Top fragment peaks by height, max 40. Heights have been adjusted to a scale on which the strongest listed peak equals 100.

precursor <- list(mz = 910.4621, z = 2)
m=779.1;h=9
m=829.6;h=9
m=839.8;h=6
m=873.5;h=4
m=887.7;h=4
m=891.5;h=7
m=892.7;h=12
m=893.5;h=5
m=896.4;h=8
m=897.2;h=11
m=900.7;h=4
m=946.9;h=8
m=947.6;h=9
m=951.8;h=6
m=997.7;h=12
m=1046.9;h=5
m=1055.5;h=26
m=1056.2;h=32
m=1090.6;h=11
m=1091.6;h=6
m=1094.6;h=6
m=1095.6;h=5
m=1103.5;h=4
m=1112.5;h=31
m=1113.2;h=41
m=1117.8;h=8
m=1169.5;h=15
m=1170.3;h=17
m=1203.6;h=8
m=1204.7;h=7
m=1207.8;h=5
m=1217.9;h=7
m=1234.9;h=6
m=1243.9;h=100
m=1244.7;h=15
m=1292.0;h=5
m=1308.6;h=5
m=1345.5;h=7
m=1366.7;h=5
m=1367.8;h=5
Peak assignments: y10+ (1090.6); y11+ +L (1203.6); y12+ +Y (1366.7); y11+ isotope (1204.7); y12+ isotope (1367.8)
Candidate: GPIDAYLDMDGIIDLAK [probable]
Modifications: none; Chemical formula: C81H130N18O27S; Mass error: +1.3 ppm; Bond coverage: 3 of 16; From protein: Pyruvate carboxylase (pycA, Q18CA4); Residues: 59-75; Species: Clostridioides difficile; Order not shown by the fragments: G1-A5, D8-K17

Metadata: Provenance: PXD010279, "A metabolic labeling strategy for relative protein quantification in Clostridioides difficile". The sample comes from Clostridioides difficile 630. Sample conditions: strain: 630Δerm; material: cells; extract: cytosolic protein fraction; medium: brain heart infusion (BHI) complex medium; time: late exponential phase; internal standard: 15N-labelled cells grown on 15N-CDCM. Cleaved with trypsin. How were the spectra acquired? On LTQ Orbitrap Velos, using CID. Low-resolution MS/MS; allow 0.5 m/z on fragment masses.